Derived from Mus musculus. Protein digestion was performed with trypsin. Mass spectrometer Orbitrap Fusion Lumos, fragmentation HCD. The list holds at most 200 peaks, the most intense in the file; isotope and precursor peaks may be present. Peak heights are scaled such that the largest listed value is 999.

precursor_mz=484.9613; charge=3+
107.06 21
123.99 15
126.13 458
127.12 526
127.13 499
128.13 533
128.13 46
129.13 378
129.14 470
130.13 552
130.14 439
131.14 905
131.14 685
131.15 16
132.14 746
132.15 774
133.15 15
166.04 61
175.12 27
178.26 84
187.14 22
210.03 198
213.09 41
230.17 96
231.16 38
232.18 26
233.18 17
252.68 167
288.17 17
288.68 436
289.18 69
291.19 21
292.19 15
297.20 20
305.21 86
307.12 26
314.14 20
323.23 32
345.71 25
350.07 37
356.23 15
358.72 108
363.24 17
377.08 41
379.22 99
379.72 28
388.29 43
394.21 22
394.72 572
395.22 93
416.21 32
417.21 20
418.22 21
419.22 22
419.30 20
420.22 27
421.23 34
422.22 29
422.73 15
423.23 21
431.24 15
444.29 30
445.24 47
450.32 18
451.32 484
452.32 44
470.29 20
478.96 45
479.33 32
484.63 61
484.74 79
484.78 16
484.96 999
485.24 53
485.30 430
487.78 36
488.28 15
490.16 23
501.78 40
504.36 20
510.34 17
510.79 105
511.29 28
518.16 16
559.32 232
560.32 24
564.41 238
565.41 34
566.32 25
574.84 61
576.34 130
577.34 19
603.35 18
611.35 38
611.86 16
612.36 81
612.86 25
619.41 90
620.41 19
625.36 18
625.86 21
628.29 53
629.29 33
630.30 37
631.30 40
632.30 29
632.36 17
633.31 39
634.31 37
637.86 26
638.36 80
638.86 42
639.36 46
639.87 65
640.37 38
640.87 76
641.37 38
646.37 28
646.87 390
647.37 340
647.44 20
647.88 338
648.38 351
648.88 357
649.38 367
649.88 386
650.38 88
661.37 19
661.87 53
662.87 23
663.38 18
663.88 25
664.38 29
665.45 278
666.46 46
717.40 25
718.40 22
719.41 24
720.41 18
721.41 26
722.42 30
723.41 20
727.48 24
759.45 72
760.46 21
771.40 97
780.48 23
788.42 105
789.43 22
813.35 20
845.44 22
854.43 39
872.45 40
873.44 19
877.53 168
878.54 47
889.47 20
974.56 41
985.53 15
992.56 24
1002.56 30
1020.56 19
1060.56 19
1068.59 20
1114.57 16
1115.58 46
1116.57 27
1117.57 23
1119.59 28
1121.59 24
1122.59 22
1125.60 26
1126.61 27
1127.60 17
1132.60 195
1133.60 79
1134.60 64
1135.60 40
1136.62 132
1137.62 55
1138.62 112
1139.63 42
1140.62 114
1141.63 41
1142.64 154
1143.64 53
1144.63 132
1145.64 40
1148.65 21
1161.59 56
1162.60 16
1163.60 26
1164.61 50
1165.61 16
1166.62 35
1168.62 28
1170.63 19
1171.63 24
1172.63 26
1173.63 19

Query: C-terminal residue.
Lysine [K].

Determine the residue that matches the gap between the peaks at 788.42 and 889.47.
gap=101.05; residue=threonine (T); residue mass=101.05

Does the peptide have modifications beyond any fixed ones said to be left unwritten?
Yes, the peptide bears a TMTpro tag on the N-terminus and a TMTpro tag on K7.

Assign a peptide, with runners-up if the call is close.
(tmtpro)-RDPDTLK(tmtpro)
Match confidence: near certain

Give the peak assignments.
| m/z | ion |
|---|---|
| 126.13 | reporter ion |
| 127.12 | reporter ion |
| 127.13 | reporter ion |
| 128.13 | reporter ion |
| 128.13 | reporter ion |
| 129.13 | reporter ion |
| 129.14 | reporter ion |
| 130.13 | reporter ion |
| 130.14 | reporter ion |
| 131.14 | reporter ion |
| 131.14 | reporter ion |
| 131.15 | reporter ion |
| 132.14 | reporter ion |
| 132.15 | reporter ion |
| 133.15 | reporter ion |
| 231.16 | b1²⁺ |
| 288.68 | b2²⁺ |
| 289.18 | b2²⁺+i |
| 305.21 | tag ion |
| 314.14 | int. PDT |
| 394.72 | b4²⁺ |
| 395.22 | b4²⁺+i |
| 445.24 | b5²⁺ |
| 451.32 | y1 |
| 452.32 | y1+i |
| 478.96 | precursor-H2O³⁺ |
| 484.96 | precursor³⁺ |
| 485.30 | precursor³⁺+i |
| 487.78 | y6-H2O²⁺ |
| 488.28 | y6-H2O²⁺+i |
| 501.78 | b6²⁺ |
| 559.32 | b2-NH3 |
| 560.32 | b2-NH3+i |
| 564.41 | y2 |
| 565.41 | y2+i |
| 576.34 | b2 |
| 577.34 | b2+i |
| 647.44 | y3-H2O |
| 665.45 | y3 |
| 666.46 | y3+i |
| 771.40 | b4-NH3 |
| 780.48 | y4 |
| 788.42 | b4 |
| 789.43 | b4+i |
| 872.45 | b5-NH3 |
| 873.44 | b5-NH3+i |
| 877.53 | y5 |
| 878.54 | y5+i |
| 889.47 | b5 |
| 974.56 | a6 |
| 985.53 | b6-NH3 |
| 992.56 | y6 |
| 1002.56 | b6 |

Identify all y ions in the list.
y1, y2, y3, y4, y5 and y6.

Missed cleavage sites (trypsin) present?
1 altogether: after R1.

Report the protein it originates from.
Inositol monophosphatase 2 (Impa2, Q91UZ5), residues 180 to 186.